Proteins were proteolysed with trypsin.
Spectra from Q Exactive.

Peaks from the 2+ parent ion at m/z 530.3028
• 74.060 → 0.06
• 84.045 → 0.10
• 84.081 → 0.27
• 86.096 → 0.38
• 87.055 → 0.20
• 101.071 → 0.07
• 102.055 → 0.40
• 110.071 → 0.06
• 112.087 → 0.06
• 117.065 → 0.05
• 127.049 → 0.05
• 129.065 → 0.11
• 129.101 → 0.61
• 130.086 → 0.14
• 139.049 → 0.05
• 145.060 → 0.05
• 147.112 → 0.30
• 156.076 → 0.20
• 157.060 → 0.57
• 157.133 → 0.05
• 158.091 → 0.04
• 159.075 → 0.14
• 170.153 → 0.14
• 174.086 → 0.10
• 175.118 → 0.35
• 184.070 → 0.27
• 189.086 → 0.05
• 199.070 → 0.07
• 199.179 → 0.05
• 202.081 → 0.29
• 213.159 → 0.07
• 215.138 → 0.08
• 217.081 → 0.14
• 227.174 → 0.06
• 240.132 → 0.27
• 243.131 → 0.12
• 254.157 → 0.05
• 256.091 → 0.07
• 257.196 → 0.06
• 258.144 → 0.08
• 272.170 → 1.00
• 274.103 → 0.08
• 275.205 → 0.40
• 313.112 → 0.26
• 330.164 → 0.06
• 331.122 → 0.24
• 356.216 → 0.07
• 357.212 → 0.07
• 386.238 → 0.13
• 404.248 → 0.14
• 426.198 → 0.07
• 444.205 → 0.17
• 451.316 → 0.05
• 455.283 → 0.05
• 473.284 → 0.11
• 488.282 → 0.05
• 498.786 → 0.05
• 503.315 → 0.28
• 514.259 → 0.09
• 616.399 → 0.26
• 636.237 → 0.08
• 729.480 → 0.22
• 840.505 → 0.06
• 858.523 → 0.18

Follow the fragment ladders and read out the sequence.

Precursor: m/z 530.3028; charge: 2+; neutral mass: 1058.591 Da.

y series, read from the C-terminus, beginning at water plus a proton (19.018):
y1 147.112: +128.094 = K
y2 275.205: +128.093 = K
y3 404.248: +129.043 = E
y4 503.315: +99.067 = V
y5 616.399: +113.084 = L/I
y6 729.480: +113.081 = L/I
y7 858.523: +129.043 = E
From: last y ion; to: whole peptide (MH+); difference: 201.08 = a gap, perhaps N + S

b series (read from the N-terminus; start 1.007, a proton):
b2 202.081: +201.074 = a gap, perhaps N + S
b3 331.122: +129.041 = E
b4 444.205: +113.083 = L/I

These steps get as far as {201.074}ELLVEKK, leaving the gaps open. I and L are not distinguished.

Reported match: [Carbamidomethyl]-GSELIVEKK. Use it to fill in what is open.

[Carbamidomethyl]-GS weighs 201.075, for the gap of 201.074.
The whole peptide comes to 1058.597 Da, against 1058.591 measured.

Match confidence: 0.85
Peak labels:
- 84.045: E-H2O immonium
- 84.081: K-NH3 immonium
- 86.096: L/I immonium
- 87.055: a1
- 102.055: E immonium
- 129.101: y1-H2O
- 130.086: y1-NH3
- 147.112: y1
- 174.086: a2
- 184.070: b2-H2O
- 189.086: internal SE-CO
- 199.070: internal SE-H2O
- 199.179: internal LI-CO
- 202.081: b2
- 213.159: internal IV
- 215.138: internal EL-CO
- 217.081: internal SE
- 227.174: internal LI
- 240.132: internal EK-H2O
- 243.131: internal EL
- 257.196: y2-H2O
- 258.144: internal EK
- 275.205: y2
- 313.112: b3-H2O
- 330.164: internal SEL
- 331.122: b3
- 356.216: internal ELI
- 357.212: internal VEK
- 386.238: y3-H2O
- 404.248: y3
- 426.198: b4-H2O
- 444.205: b4
- 455.283: internal ELIV
- 473.284: y8++
- 503.315: y4
- 616.399: y5
- 729.480: y6
- 840.505: y7-H2O
- 858.523: y7